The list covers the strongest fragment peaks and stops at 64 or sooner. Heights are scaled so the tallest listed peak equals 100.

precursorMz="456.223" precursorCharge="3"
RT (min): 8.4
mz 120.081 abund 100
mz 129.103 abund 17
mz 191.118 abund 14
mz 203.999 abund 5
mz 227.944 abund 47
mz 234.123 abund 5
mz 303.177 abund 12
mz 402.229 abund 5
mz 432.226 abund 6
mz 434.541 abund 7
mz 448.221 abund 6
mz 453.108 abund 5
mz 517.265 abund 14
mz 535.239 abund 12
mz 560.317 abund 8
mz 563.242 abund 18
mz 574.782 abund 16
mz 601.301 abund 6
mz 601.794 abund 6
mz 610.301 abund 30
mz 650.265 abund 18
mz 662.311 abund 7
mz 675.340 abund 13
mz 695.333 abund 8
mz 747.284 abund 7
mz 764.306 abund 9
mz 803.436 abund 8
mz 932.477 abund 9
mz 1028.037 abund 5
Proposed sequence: FADTQ(+0.98)KDKEQR - 90%
Modifications: deamidation on Q5
Formula: C57H91N17O22
Bonds covered: 9 of 10
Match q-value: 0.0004
Precursor neutral mass: 1365.647 Da
Residues whose order the peaks leave open: Q10-R11
Ion assignments:
120.081 → imm F
191.118 → a2
303.177 → y2
402.229 → y6^2+
432.226 → y3
517.265 → y8^2+
560.317 → y4
574.782 → y9^2+
601.301 → y10-H2O^2+
601.794 → y10-NH3^2+
610.301 → y10^2+
675.340 → y5
803.436 → y6
932.477 → y7

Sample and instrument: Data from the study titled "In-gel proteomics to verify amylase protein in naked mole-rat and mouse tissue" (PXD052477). Species listed for the study: Mus musculus and Heterocephalus glaber. Proteins were digested with trypsin. Instrument = Orbitrap Exploris 480; fragmentation = HCD.